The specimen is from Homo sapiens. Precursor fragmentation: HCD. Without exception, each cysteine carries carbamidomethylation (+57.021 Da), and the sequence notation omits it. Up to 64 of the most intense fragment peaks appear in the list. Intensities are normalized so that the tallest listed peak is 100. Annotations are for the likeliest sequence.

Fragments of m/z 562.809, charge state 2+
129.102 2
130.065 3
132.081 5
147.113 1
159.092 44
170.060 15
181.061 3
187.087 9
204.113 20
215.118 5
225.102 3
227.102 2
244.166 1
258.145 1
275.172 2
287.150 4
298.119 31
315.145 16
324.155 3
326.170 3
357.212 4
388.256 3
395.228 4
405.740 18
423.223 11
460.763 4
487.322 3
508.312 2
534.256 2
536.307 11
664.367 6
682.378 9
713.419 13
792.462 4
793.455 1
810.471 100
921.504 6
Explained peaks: 147.113 -> y1 +K | 275.172 -> y2 +Q | 388.256 -> y3 +I | 487.322 -> y4 +V | 244.166 -> y4++ | 713.419 -> y6 +PE | 357.212 -> y6++ | 810.471 -> y7 +P | 405.740 -> y7++ | 315.145 -> b2 +WQ | 129.102 -> y1-H2O | 258.145 -> y2-NH3 | 792.462 -> y7-H2O | 921.504 -> y8-NH3 | 460.763 -> y8-H2O++ | 298.119 -> b2-NH3 | 287.150 -> a2 | 227.102 -> internal PE | 324.155 -> internal PPE | 326.170 -> internal PEV | 423.223 -> internal PPEV | 536.307 -> internal PPEVI | 664.367 -> internal PPEVIQ | 159.092 -> imm W
Peptide call: WQPPEVIQK (99%)
Modified residues: none
Calculated mass: 1123.6026 Da
Bonds covered: 6 of 8
Order not fixed by the main ion series: W1-Q2, P4-E5